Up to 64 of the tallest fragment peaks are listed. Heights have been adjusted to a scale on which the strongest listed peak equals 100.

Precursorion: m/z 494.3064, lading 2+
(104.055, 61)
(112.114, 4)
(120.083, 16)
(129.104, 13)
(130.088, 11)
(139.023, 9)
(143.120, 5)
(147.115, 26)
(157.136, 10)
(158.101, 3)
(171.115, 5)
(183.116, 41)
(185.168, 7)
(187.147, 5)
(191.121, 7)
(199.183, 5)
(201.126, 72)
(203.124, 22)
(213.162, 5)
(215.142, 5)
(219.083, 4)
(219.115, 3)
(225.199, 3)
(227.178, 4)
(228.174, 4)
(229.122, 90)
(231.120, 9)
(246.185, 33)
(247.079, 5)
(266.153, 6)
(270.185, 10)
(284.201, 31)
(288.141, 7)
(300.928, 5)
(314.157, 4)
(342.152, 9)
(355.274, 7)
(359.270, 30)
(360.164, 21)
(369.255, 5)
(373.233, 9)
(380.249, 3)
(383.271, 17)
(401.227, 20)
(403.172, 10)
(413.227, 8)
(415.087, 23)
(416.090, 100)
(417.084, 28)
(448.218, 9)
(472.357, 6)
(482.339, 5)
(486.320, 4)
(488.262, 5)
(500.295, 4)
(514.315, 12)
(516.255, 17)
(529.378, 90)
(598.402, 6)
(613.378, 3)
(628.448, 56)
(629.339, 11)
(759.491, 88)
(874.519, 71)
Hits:
1) LDMVGIIVK	0.99
Mods: none
Mass error: +15.0 ppm
Matched intensity: 72%
Cleavages seen: 8 of 8
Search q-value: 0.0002
Organism: Brochothrix thermosphacta
Neutral mass: 986.598 Da
Fragment ions:
(104.055, 61) (imm M)
(112.114, 4) (?)
(120.083, 16) (?)
(129.104, 13) (y1-18)
(130.088, 11) (y1-17)
(139.023, 9) (?)
(143.120, 5) (int(GI-28))
(147.115, 26) (y1)
(157.136, 10) (?)
(158.101, 3) (?)
(171.115, 5) (int(GI))
(183.116, 41) (?)
(185.168, 7) (int(IV-28))
(187.147, 5) (?)
(191.121, 7) (?)
(199.183, 5) (int(II-28))
(201.126, 72) (a2)
(203.124, 22) (int(MV-28))
(213.162, 5) (int(IV))
(215.142, 5) (?)
(219.083, 4) (int(DM-28))
(219.115, 3) (?)
(225.199, 3) (?)
(227.178, 4) (int(II))
(228.174, 4) (y2-18)
(229.122, 90) (b2)
(231.120, 9) (int(MV))
(246.185, 33) (y2)
(247.079, 5) (int(DM))
(266.153, 6) (?)
(270.185, 10) (int(VGI))
(284.201, 31) (int(GII))
(288.141, 7) (int(MVG))
(300.928, 5) (?)
(314.157, 4) (?)
(342.152, 9) (b3-18)
(355.274, 7) (?)
(359.270, 30) (y3)
(360.164, 21) (b3)
(369.255, 5) (?)
(373.233, 9) (?)
(380.249, 3) (y7^2)
(383.271, 17) (int(VGII))
(401.227, 20) (int(MVGI))
(403.172, 10) (int(DMVG))
(413.227, 8) (?)
(415.087, 23) (?)
(416.090, 100) (?)
(417.084, 28) (?)
(448.218, 9) (?)
(472.357, 6) (y4)
(482.339, 5) (?)
(486.320, 4) (?)
(488.262, 5) (a5)
(500.295, 4) (?)
(514.315, 12) (?)
(516.255, 17) (b5)
(529.378, 90) (y5)
(598.402, 6) (?)
(613.378, 3) (?)
(628.448, 56) (y6)
(629.339, 11) (b6)
(759.491, 88) (y7)
(874.519, 71) (y8)

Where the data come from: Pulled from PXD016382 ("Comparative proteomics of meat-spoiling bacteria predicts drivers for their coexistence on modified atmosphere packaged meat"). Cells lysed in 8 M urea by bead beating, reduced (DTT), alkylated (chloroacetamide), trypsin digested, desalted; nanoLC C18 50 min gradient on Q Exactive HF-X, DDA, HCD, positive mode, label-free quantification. Experimental condition: material: bacterial cells; medium: meat simulation medium; time: exponential growth phase. The digesting enzyme was trypsin. Acquired on Q Exactive HF-X with HCD.